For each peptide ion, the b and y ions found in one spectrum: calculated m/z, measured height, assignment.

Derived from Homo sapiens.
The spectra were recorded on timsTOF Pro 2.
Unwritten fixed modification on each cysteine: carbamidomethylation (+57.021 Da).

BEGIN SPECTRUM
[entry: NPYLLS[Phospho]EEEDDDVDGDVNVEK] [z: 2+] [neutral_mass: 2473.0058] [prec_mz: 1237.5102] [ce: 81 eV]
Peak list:
(276.155,436) <y2>
(375.166,1000) <b3>
(375.224,240) <y3>
(488.250,833) <b4>
(489.267,749) <y4>
(588.335,346) <y5>
(601.334,117) <b5>
(703.362,341) <y6>
(760.384,637) <y7>
(875.411,274) <y8>
(897.375,168) <b7>
(974.479,385) <y9>
(1026.418,285) <b8>
(1089.506,156) <y10>
(1155.461,285) <b9>
(1204.533,240) <y11>
(1270.488,50) <b10>
(1319.560,140) <y12>
(1385.514,246) <b11>
(1448.602,285) <y13>
(1500.541,123) <b12>
(1577.645,50) <y14>
(1599.610,419) <b13>
(1706.688,61) <y15>
(1714.637,73) <b14>
(1771.658,106) <b15>
(1873.686,117) <y16>
(1886.685,486) <b16>
(1986.770,61) <y17>
END SPECTRUM

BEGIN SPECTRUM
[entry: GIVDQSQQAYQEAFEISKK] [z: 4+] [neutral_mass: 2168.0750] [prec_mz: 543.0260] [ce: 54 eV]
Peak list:
(171.113,351) <b2>
(270.181,117) <b3>
(275.208,404) <y2>
(362.240,263) <y3>
(475.324,1000) <y4>
(476.261,263) <y8 2+>
(513.267,304) <b5>
(600.299,205) <b6>
(604.366,298) <y5>
(728.357,292) <b7>
(751.435,421) <y6>
(822.472,421) <y7>
(951.515,111) <y8>
(1079.573,111) <y9>
(1242.636,251) <y10>
(1313.674,170) <y11>
(1441.732,222) <y12>
END SPECTRUM

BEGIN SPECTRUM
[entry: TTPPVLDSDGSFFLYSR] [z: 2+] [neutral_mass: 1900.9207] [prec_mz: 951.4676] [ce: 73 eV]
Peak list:
(203.103,166) <b2>
(262.151,520) <y2>
(397.208,227) <b4>
(425.214,343) <y3>
(496.277,403) <b5>
(538.298,265) <y4>
(685.367,321) <y5>
(832.435,514) <y6>
(919.467,276) <y7>
(976.489,1000) <y8>
(1070.500,315) <b11>
(1091.516,177) <y9>
(1178.548,525) <y10>
(1217.568,50) <b12>
(1293.575,376) <y11>
(1406.659,530) <y12>
(1477.721,420) <b14>
(1505.727,50) <y13>
(1602.780,260) <y14>
(1699.833,50) <y15>
END SPECTRUM

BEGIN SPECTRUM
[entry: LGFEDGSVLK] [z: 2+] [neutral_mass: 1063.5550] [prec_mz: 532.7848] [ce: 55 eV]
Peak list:
(260.197,820) <y2>
(359.265,1000) <y3>
(446.297,820) <y4>
(503.319,983) <y5>
(618.346,836) <y6>
(747.388,410) <y7>
(951.478,328) <y9>
END SPECTRUM

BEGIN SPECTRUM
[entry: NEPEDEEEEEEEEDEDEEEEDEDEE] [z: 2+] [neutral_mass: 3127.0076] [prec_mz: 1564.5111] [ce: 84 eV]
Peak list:
(244.093,528) <b2>
(392.130,521) <y3>
(470.188,154) <b4>
(585.215,211) <b5>
(636.200,406) <y5>
(714.258,358) <b6>
(765.242,1000) <y6>
(843.300,81) <b7>
(894.285,537) <y7>
(972.343,285) <b8>
(1023.327,504) <y8>
(1101.385,154) <b9>
(1230.428,374) <b10>
(1267.397,398) <y10>
(1359.471,228) <b11>
(1396.439,285) <y11>
(1488.513,179) <b12>
(1617.556,431) <b13>
(1640.509,252) <y13>
(1769.552,219) <y14>
(1898.594,73) <y15>
END SPECTRUM

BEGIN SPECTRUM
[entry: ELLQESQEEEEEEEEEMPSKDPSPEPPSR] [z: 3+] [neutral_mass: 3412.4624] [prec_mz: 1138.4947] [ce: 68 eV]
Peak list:
(243.134,957) <b2>
(456.257,1000) <y4>
(484.277,783) <b4>
(555.283,913) <y10 2+>
(613.319,928) <b5>
(647.325,971) <y12 2+>
(682.352,333) <y6>
(700.351,783) <b6>
(828.410,739) <b7>
(866.437,435) <y8>
(906.409,435) <y16 2+>
(957.452,565) <b8>
(970.931,493) <y17 2+>
(981.464,319) <y9>
(1293.537,913) <y22 2+>
(1293.643,493) <y12>
(1344.580,551) <b11>
(1357.567,522) <y23 2+>
(1401.083,928) <y24 2+>
(1424.684,551) <y13>
(1465.604,725) <y25 2+>
(1529.633,667) <y26 2+>
(1602.665,304) <b13>
(1811.812,290) <y16>
END SPECTRUM

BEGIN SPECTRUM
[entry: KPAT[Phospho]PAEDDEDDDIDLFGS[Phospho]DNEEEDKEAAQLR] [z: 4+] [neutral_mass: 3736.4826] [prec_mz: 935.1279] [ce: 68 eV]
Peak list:
(175.119,85) <y1>
(226.155,276) <b2>
(244.153,61) <y4 2+>
(288.203,390) <y2>
(297.192,426) <b3>
(408.240,110) <y7 2+>
(416.262,170) <y3>
(465.754,193) <y8 2+>
(478.206,182) <b4>
(487.299,312) <y4>
(503.200,150) <b9 2+>
(530.275,206) <y9 2+>
(558.336,1000) <y5>
(567.721,220) <b10 2+>
(575.259,128) <b5>
(594.796,150) <y10 2+>
(625.235,287) <b11 2+>
(646.296,231) <b6>
(659.318,305) <y11 2+>
(682.748,195) <b12 2+>
(687.378,545) <y6>
(716.339,170) <y12 2+>
(740.262,422) <b13 2+>
(773.853,401) <y13 2+>
(775.339,316) <b7>
(796.804,108) <b14 2+>
(815.473,592) <y7>
(854.317,168) <b15 2+>
(857.352,437) <y14 2+>
(885.863,258) <y15 2+>
(890.366,135) <b8>
(910.859,155) <b16 2+>
(930.500,278) <y8>
(959.397,350) <y16 2+>
(984.393,119) <b17 2+>
(1005.392,130) <b9>
(1015.939,375) <y17 2+>
(1059.543,307) <y9>
(1073.452,662) <y18 2+>
(1129.994,81) <y19 2+>
(1134.435,99) <b10>
(1187.508,112) <y20 2+>
(1188.585,280) <y10>
(1245.021,112) <y21 2+>
(1249.462,105) <b11>
(1317.628,112) <y11>
(1364.489,99) <b12>
(1431.671,186) <y12>
(1479.516,114) <b13>
(1482.083,146) <y25 2+>
(1546.698,110) <y13>
(1592.600,67) <b14>
(1707.627,27) <b15>
(1770.718,20) <y15>
(1820.711,72) <b16>
END SPECTRUM

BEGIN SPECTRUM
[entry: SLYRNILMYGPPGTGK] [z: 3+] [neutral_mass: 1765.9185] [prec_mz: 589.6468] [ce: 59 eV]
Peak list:
(201.123,151) <b2>
(204.134,428) <y2>
(230.132,223) <y5 2+>
(305.182,196) <y3>
(362.203,190) <y4>
(454.221,298) <y9 2+>
(459.256,738) <y5>
(520.288,163) <b4>
(556.309,1000) <y6>
(567.305,151) <y11 2+>
(606.316,154) <b10 2+>
(613.330,352) <y7>
(624.326,220) <y12 2+>
(634.331,151) <b5>
(776.394,262) <y8>
(907.434,214) <y9>
(1020.518,135) <y10>
(1133.602,223) <y11>
(1154.603,226) <b9>
END SPECTRUM

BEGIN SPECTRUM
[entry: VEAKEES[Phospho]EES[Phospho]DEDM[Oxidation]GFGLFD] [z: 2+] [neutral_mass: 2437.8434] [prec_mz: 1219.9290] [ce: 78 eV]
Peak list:
(229.118,447) <b2>
(281.113,752) <y2>
(300.155,397) <b3>
(394.197,347) <y3>
(428.250,319) <b4>
(451.219,404) <y4>
(557.293,1000) <b5>
(598.287,631) <y5>
(655.309,277) <y6>
(686.336,305) <b6>
(802.344,383) <y7>
(853.334,354) <b7>
(917.371,184) <y8>
(982.377,624) <b8>
(1046.414,489) <y9>
(1111.419,262) <b9>
(1328.439,326) <y11>
(1393.444,71) <b11>
(1522.487,149) <b12>
(1637.514,248) <b13>
(1784.549,241) <b14>
(1841.571,71) <b15>
(1988.639,149) <b16>
END SPECTRUM

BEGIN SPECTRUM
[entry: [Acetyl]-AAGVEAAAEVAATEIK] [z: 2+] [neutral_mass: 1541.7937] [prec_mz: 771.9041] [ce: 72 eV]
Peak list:
(185.092,502) <b2>
(242.114,1000) <b3>
(260.197,137) <y2>
(341.182,653) <b4>
(389.239,97) <y3>
(470.225,423) <b5>
(490.287,259) <y4>
(541.262,323) <b6>
(561.324,318) <y5>
(612.299,166) <b7>
(632.361,440) <y6>
(683.336,96) <b8>
(731.430,160) <y7>
(812.378,16) <b9>
(860.472,198) <y8>
(911.447,16) <b10>
(931.509,242) <y9>
(982.484,9) <b11>
(1002.547,237) <y10>
(1073.584,219) <y11>
(1154.569,10) <b13>
(1202.626,269) <y12>
(1301.695,33) <y13>
(1358.716,24) <y14>
(1429.753,10) <y15>
END SPECTRUM